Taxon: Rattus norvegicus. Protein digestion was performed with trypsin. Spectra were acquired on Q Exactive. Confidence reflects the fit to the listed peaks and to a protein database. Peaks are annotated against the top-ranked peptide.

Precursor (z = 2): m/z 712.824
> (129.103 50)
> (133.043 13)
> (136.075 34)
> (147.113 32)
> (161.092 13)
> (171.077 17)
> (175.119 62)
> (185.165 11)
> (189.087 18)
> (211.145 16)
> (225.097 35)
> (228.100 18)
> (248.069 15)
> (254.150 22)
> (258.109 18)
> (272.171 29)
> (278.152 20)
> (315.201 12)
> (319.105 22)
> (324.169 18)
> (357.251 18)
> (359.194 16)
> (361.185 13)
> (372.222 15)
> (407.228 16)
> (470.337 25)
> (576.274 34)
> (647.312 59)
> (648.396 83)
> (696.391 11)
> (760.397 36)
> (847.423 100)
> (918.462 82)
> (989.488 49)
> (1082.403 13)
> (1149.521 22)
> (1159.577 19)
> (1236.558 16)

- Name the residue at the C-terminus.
  R (arginine).

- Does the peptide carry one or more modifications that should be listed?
  Yes, the peptide is modified: carbamidomethylation on C4.

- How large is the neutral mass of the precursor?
  Computed: 1423.633 Da. Method: (m/z − 1.00728) × 2.

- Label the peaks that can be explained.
  133.043 Imm-C(cam), 161.092 a2, 171.077 b2-H2O, 175.119 y1, 189.087 b2, 248.069 internal SC[+57.0215], 258.109 b3-H2O, 319.105 internal SC[+57.0215]A, 359.194 internal SLAS, 361.185 y3, 576.274 y5, 647.312 y6, 760.397 y7, 847.423 y8, 918.462 y9, 989.488 y10, 1149.521 y11, 1236.558 y12

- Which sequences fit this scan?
  STSC[+57.0215]AASLASQGER, very strong, 99%

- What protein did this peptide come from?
  Centrosomal protein 170 (Cep170, A0A0G2K315), residues 684 to 697; it is shared, with other genes numbering 1.

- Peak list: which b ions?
  b2.

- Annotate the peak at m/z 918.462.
  At m/z 918.462 the ion is y9, which denotes the last 9 residues (ASLASQGER), charge 1+.

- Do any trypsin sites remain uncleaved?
  Zero missed sites.